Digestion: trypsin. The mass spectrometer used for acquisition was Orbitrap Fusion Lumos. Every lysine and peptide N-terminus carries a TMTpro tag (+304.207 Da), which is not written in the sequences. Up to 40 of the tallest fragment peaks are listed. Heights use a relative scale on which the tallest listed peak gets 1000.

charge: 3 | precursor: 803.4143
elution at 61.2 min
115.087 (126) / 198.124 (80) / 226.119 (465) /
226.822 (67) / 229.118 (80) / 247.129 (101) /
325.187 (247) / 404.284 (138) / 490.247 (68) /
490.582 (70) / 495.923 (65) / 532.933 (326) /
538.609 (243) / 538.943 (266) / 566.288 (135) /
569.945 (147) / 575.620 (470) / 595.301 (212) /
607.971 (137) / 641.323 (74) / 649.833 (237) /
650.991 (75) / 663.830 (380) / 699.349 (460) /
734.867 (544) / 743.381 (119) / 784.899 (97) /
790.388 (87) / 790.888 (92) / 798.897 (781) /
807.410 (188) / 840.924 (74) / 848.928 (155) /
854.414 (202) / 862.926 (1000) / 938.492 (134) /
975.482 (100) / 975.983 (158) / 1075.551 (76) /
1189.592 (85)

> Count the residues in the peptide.
The peptide is 19 residues long.

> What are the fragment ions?
247.13	y2
404.28	b1
938.49	b6
1075.55	b7
1189.59	b8
595.30	b8++
663.83	b9++
699.35	b10++
734.87	b11++
798.90	b12++
862.93	b13++
975.48	b15++
229.12	y2-H2O
790.39	b12-NH3++
854.41	b13-NH3++
198.12	int. QP-CO
226.12	int. QP
325.19	int. PQV
790.89	b12-NH3++ M+1
975.98	b15++ M+1

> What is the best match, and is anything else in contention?
- VYAGNEHNHAAQQPQVLDI - 0.99

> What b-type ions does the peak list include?
b1, b6, b7, b8, b9, b10, b11, b12, b13 and b15.

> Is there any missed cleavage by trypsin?
No missed sites.

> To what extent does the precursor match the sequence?
Taking 803.4141 as the calculated m/z, the error equals +0.2 ppm.